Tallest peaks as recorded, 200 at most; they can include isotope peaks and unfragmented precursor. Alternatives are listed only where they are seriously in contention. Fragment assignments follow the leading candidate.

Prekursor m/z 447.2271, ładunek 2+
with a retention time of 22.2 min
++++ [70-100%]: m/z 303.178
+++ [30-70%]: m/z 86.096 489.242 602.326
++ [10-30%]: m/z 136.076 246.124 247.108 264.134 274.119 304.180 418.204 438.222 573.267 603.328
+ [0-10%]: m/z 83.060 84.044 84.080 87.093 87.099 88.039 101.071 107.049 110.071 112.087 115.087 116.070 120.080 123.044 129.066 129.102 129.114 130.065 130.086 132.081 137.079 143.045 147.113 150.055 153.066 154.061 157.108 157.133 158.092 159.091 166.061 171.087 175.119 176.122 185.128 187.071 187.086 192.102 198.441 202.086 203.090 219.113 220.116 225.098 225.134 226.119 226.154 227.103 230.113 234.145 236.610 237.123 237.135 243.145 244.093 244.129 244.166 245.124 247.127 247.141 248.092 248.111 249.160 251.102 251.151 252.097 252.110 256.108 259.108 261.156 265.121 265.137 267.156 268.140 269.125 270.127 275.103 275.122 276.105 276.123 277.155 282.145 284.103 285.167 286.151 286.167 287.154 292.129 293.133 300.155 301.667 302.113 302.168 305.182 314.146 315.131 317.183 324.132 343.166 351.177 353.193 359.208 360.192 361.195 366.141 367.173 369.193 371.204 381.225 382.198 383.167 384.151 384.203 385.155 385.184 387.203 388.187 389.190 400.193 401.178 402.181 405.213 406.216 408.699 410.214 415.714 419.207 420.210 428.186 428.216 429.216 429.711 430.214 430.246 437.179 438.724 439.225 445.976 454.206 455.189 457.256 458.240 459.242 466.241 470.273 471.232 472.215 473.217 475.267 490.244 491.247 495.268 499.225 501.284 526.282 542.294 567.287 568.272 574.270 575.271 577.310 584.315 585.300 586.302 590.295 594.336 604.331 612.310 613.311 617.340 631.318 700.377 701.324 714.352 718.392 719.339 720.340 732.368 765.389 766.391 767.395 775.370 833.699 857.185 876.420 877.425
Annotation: y1 +R 175.119, y2 +Q 303.178, y3 +D 418.204, y4 +A 489.242, y4^2 245.124, y5 +L 602.326, y5^2 301.667, y6 +Y 765.389, b2 +QY 292.129, b3 +L 405.213, b6 +ADQ 719.339, y1-H2O 157.108, y1-NH3 158.092, y2-H2O 285.167, y2-NH3 286.151, y3-H2O 400.193, y3-NH3 401.178, y4-H2O 471.232, y4-NH3 472.215, y4-NH3^2 236.610, y5-H2O 584.315, y5-NH3 585.300, b2-H2O 274.119, b2-NH3 275.103, b3-H2O 387.203, b3-NH3 388.187, b4-H2O 458.240, b5-H2O 573.267, b6-H2O 701.324, a1 101.071, a2 264.134, precursor-H2O^2 438.222, internal-LA-CO 157.133, internal-LA 185.128, internal-AD 187.071, internal-DQ 244.093, internal-YL-CO 249.160, internal-YL 277.155, internal-LAD 300.155, internal-ADQ 315.131, internal-LADQ 428.216, immonium Q-NH3 84.044, immonium L/I 86.096, immonium D 88.039, immonium R-NH3 112.087, immonium R 129.114, immonium Y 136.076, immonium L/I iso1 87.099, immonium Y iso1 137.079, y1 iso1 176.122, a2 iso1 265.137, b2-H2O iso1 275.122, b2-NH3 iso1 276.105, b2-H2O iso2 276.123, y2-NH3 iso1 287.154, b2 iso1 293.133, y5^2 iso1 302.168, y2 iso1 304.180, y2 iso2 305.182, b3-NH3 iso1 389.190, y3-NH3 iso1 402.181, b3 iso1 406.216, y3 iso1 419.207, y3 iso2 420.210, precursor-H2O^2 iso1 438.724, precursor-H2O^2 iso2 439.225, b4-H2O iso1 459.242, y4-NH3 iso1 473.217, y4 iso1 490.244, y4 iso2 491.247, b5-H2O iso1 574.270, b5-H2O iso2 575.271, y5-NH3 iso1 586.302, y5 iso1 603.328, y5 iso2 604.331, b6 iso1 720.340, y6 iso1 766.391, y6 iso2 767.395
Proposed peptides: {"QYLADQR": "high"}
Mods: none
Chemical formula: C38H60N12O13
Monoisotopic mass: 892.4403 Da
Matched intensity: 79%
Backbone bonds with an ion: 6 of 6
Protein: Large ribosomal subunit protein uL4 (rplD, A0A0S3UJA6)
Position in protein: 39-45
Species: Prevotella intermedia
Order not fixed by the main ion series: none

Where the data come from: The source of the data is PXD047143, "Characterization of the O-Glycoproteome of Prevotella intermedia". Source organism: Prevotella intermedia ATCC 25611 = DSM 20706. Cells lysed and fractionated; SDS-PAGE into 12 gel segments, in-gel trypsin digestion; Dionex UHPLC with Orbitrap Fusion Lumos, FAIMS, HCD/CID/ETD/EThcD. Experimental condition: strain: ATCC 25611. The peptides result from digestion with trypsin. Acquired on Orbitrap Fusion Lumos.